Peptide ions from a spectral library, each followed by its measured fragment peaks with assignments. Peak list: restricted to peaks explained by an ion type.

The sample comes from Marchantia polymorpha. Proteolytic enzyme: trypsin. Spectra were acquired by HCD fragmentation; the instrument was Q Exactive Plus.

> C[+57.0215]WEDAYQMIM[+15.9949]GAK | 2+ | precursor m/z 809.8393
m/z 101.071 (I=6) [imm. Q] m/z 102.055 (I=5) [imm. E] m/z 129.102 (I=17) [y1-H2O] m/z 130.086 (I=7) [y1-NH3] m/z 133.043 (I=13) [a1] m/z 136.075 (I=25) [imm. Y]
m/z 147.113 (I=11) [y1] m/z 159.091 (I=35) [imm. W] m/z 201.123 (I=4) [y2-NH3] m/z 275.170 (I=12) [y3] m/z 316.130 (I=11) [int WE] m/z 319.122 (I=100) [a2]
m/z 329.105 (I=4) [b2-H2O] m/z 347.117 (I=38) [b2] m/z 358.206 (I=10) [y4-CH4SO] m/z 422.205 (I=19) [y4] m/z 471.292 (I=4) [y5-CH4SO] m/z 476.159 (I=18) [b3]
m/z 535.288 (I=8) [y5] m/z 591.186 (I=10) [b4] m/z 602.334 (I=6) [y6-CH4SO] m/z 662.222 (I=4) [b5] m/z 666.330 (I=13) [y6] m/z 730.385 (I=6) [y7-CH4SO]
m/z 777.360 (I=8) [y7-NH3] m/z 794.388 (I=15) [y7] m/z 800.834 (I=6) [parent-H2O++] m/z 893.450 (I=16) [y8-CH4SO] m/z 957.451 (I=24) [y8] m/z 964.493 (I=7) [y9-CH4SO]
m/z 1028.485 (I=12) [y9] m/z 1079.516 (I=16) [y10-CH4SO] m/z 1143.514 (I=28) [y10] m/z 1208.557 (I=25) [y11-CH4SO] m/z 1254.543 (I=4) [y11-H2O] m/z 1272.558 (I=31) [y11]
Reliability: very high

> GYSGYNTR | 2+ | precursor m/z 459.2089
m/z 112.087 (I=6) [imm. R-NH3] m/z 117.066 (I=4) [int SG-CO] m/z 136.075 (I=79) [imm. Y] m/z 145.061 (I=6) [int SG] m/z 175.119 (I=29) [y1] m/z 193.097 (I=100) [a2]
m/z 221.091 (I=20) [b2] m/z 276.168 (I=5) [y2] m/z 290.113 (I=4) [b3-H2O] m/z 308.123 (I=4) [b3] m/z 340.161 (I=7) [y6-H2O++] m/z 373.182 (I=24) [y3-NH3]
m/z 390.209 (I=11) [y3] m/z 421.692 (I=4) [y7-H2O++] m/z 450.205 (I=7) [parent-H2O++] m/z 553.272 (I=16) [y4] m/z 610.291 (I=28) [y5] m/z 697.325 (I=89) [y6]
Reliability: very high

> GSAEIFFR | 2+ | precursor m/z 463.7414
m/z 102.055 (I=16) [imm. E] m/z 117.066 (I=16) [a2] m/z 120.081 (I=33) [imm. F] m/z 127.050 (I=6) [b2-H2O] m/z 131.081 (I=10) [int SA-CO] m/z 145.061 (I=21) [b2]
m/z 158.092 (I=6) [y1-NH3] m/z 159.076 (I=10) [int SA] m/z 173.092 (I=20) [int AE-CO] m/z 175.119 (I=37) [y1] m/z 198.087 (I=52) [b3-H2O] m/z 201.087 (I=36) [int AE]
m/z 216.098 (I=9) [b3] m/z 288.118 (I=6) [int SAE] m/z 305.160 (I=12) [y2-NH3] m/z 317.146 (I=8) [a4] m/z 322.185 (I=25) [y2] m/z 327.130 (I=9) [b4-H2O]
m/z 345.140 (I=12) [b4] m/z 452.227 (I=7) [y3-NH3] m/z 454.736 (I=9) [parent-H2O++] m/z 469.255 (I=84) [y3] m/z 582.340 (I=100) [y4] m/z 693.375 (I=16) [y5-H2O]
m/z 711.381 (I=69) [y5] m/z 782.417 (I=41) [y6]
Reliability: very high

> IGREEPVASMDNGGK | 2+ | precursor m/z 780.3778
m/z 104.053 (I=5) [imm. M] m/z 129.102 (I=34) [y1-H2O] m/z 130.086 (I=14) [y1-NH3] m/z 147.113 (I=28) [y1] m/z 186.124 (I=11) [y2-H2O] m/z 204.133 (I=29) [y2]
m/z 261.154 (I=40) [y3] m/z 310.189 (I=5) [b3-NH3] m/z 327.213 (I=11) [b3] m/z 358.170 (I=11) [y4-NH3] m/z 375.198 (I=90) [y4] m/z 456.254 (I=11) [b4]
m/z 473.199 (I=12) [y5-NH3] m/z 490.226 (I=25) [y5] m/z 557.301 (I=8) [a5] m/z 585.299 (I=66) [b5] m/z 593.283 (I=7) [b11++] m/z 604.243 (I=6) [y6-NH3]
m/z 621.262 (I=21) [y6] m/z 691.269 (I=5) [y7-NH3] m/z 695.323 (I=6) [y13++] m/z 708.294 (I=31) [y7] m/z 714.835 (I=5) [y14-H2O++] m/z 723.836 (I=13) [y14++]
m/z 762.304 (I=7) [y8-NH3] m/z 771.372 (I=62) [parent-H2O++] m/z 771.864 (I=100) [parent-NH3++] m/z 824.457 (I=5) [a8] m/z 852.457 (I=57) [b8] m/z 911.496 (I=5) [a9]
m/z 939.475 (I=23) [b9] m/z 958.435 (I=7) [y10-NH3] m/z 975.454 (I=53) [y10] m/z 1042.526 (I=12) [a10] m/z 1070.531 (I=27) [b10] m/z 1185.553 (I=77) [b11]
m/z 1233.544 (I=6) [y12] m/z 1299.596 (I=21) [b12] m/z 1328.626 (I=9) [a13] m/z 1356.611 (I=20) [b13] m/z 1413.641 (I=26) [b14]
Reliability: very high

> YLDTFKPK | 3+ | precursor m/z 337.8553
m/z 120.081 (I=9) [imm. F] m/z 129.102 (I=29) [y1-H2O] m/z 130.086 (I=3) [y1-NH3] m/z 136.075 (I=100) [imm. Y] m/z 147.112 (I=4) [y1] m/z 189.087 (I=6) [int DT-CO]
m/z 201.123 (I=9) [int LD-CO] m/z 217.081 (I=3) [int DT] m/z 226.154 (I=6) [y2-H2O] m/z 229.118 (I=9) [int LD] m/z 244.165 (I=21) [y2] m/z 249.159 (I=10) [a2]
m/z 276.170 (I=5) [int FK] m/z 277.154 (I=1) [b2] m/z 301.685 (I=2) [y5-H2O++] m/z 310.691 (I=5) [y5++] m/z 330.165 (I=2) [int LDT] m/z 354.249 (I=1) [y3-H2O]
m/z 359.200 (I=3) [y6-H2O++] m/z 368.204 (I=5) [y6++] m/z 372.260 (I=8) [y3] m/z 377.217 (I=1) [int TFK] m/z 392.180 (I=1) [b3] m/z 415.742 (I=3) [y7-H2O++]
m/z 424.747 (I=4) [y7++] m/z 519.327 (I=9) [y4] m/z 620.375 (I=13) [y5] m/z 717.390 (I=4) [y6-H2O] m/z 735.401 (I=15) [y6]
Reliability: very high